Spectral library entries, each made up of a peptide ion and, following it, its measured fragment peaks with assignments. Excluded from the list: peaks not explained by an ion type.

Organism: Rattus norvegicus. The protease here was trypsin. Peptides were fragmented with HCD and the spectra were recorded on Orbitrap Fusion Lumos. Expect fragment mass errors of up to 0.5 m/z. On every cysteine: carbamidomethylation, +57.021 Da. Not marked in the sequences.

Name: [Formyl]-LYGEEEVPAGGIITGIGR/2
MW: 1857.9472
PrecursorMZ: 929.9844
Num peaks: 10
136.01 29 Y immonium
232.17 18 y2
305.06 33 b2
362.14 32 b3
491.22 29 b4
731.36 11 b6-18
843.38 9 y9
1011.53 100 y11
1012.57 48 y11+i
1110.58 12 y12
How sure: 0.90

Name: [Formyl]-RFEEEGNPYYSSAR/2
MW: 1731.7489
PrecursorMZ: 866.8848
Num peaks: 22
120.12 40 F immonium
136.14 60 Y immonium
175.16 100 y1
185.13 42 b1
229.12 35 y2-17
246.21 40 y2
315.14 47 b2-17 or y3-18
403.18 26 y4-17
420.12 30 y4
444.19 28 b3-17
461.15 30 b3
573.09 25 b4-17
590.31 49 b4
719.33 35 b5
843.33 85 y7
844.36 44 y7+i
857.96 51 precursor-18(2+)
890.33 99 b7
891.32 59 b7+i
1014.43 70 y9
1143.48 32 y10
1150.41 28 b9
How sure: 0.85